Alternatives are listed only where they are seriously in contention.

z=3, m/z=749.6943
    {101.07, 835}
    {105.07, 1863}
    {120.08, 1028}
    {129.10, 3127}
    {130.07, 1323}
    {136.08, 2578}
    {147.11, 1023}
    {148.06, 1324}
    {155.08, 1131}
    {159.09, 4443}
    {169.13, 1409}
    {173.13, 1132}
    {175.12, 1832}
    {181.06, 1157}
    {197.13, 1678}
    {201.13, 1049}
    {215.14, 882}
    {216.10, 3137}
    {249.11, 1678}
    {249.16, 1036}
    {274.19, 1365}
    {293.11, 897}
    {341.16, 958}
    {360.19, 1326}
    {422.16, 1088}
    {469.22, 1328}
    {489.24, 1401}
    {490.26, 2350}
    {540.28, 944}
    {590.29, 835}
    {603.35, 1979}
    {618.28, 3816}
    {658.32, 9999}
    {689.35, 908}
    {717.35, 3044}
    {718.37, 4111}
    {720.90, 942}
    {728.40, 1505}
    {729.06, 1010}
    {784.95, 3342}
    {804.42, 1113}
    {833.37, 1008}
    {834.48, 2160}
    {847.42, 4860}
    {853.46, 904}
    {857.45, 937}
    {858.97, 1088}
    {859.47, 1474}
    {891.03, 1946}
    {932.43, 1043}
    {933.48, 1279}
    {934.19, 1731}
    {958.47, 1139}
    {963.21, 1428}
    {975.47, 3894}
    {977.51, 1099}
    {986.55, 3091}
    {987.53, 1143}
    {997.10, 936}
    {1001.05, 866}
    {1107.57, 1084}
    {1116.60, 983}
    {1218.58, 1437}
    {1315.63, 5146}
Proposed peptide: SQPVYEEVPGWQEDLSEVR (confidence 99%)
Modified residues: none
Calculated mass: 2246.0491 Da
Mass error: +5.3 ppm
Explained intensity: 60%
Bond coverage: 11 of 18
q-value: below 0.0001
Protein match: Adenylosuccinate synthetase (purA, A0A8S0WE23)
Residues: 366-384
Organism: Acididesulfobacillus acetoxydans
Neutral mass: 2246.061 Da
Order not fixed by the main ion series: S1-Q2, P3-E7, G10-W11, S16-E17
Annotated peaks: 101.07 is imm(Q), 136.08 is imm(Y), 155.08 is internal-PG, 159.09 is imm(W), 169.13 is internal-PV-CO, 173.13 is internal-LS-CO, 175.12 is y1+, 197.13 is internal-PV, 201.13 is internal-LS, 216.10 is b2+, 274.19 is y2+, 293.11 is internal-YE, 341.16 is internal-PGW, 360.19 is internal-PVY, 422.16 is internal-YEE, 469.22 is internal-PGWQ, 489.24 is internal-PVYE, 490.26 is y4+, 603.35 is y5+, 618.28 is internal-PVYEE, 658.32 is y11++, 717.35 is internal-PVYEEV, 718.37 is y6+, 833.37 is b7+, 847.42 is y7+, 932.43 is b8+, 958.47 is y8-NH3+, 975.47 is y8+, 1218.58 is y10+, 1315.63 is y11+

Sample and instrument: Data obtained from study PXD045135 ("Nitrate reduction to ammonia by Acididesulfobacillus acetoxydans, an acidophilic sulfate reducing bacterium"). The specimen is from Acididesulfobacillus acetoxydans. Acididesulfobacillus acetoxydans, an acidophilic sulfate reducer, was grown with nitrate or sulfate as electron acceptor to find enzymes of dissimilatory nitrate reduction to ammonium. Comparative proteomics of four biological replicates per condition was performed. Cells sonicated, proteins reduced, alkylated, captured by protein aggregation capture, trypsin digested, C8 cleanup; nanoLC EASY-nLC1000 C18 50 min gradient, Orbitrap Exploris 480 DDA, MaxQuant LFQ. Digestion enzyme: trypsin. Instrument used: Orbitrap Exploris 480. Fragmentation used: HCD.